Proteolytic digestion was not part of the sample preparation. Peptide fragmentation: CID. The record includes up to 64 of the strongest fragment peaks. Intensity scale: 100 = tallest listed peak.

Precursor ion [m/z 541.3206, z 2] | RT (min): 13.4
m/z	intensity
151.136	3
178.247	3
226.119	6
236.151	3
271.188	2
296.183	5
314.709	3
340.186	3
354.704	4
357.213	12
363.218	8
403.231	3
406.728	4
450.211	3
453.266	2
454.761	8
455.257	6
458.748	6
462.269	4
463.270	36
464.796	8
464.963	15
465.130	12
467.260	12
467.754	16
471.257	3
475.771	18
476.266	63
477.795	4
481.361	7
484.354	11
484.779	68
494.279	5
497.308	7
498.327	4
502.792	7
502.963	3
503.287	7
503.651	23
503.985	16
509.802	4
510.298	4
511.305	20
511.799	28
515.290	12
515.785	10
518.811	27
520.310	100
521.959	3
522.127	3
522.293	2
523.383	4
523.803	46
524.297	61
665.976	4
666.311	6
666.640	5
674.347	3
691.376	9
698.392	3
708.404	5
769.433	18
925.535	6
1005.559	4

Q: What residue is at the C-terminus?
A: Residue: leucine or isoleucine (L/I).

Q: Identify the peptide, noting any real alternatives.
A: RRARANPQL
Estimated confidence: very strong, 99%

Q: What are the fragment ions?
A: y3 357.213, y4 471.257, y6 698.392, y7 769.433, y8 925.535, y8(2+) 463.270, b6(2+) 363.218, b8(2+) 475.771, y3-NH3 340.186, y8-NH3(2+) 454.761, b2-NH3 296.183, b6-NH3 708.404, b6-NH3(2+) 354.704, b7-NH3(2+) 403.231, b8-NH3(2+) 467.260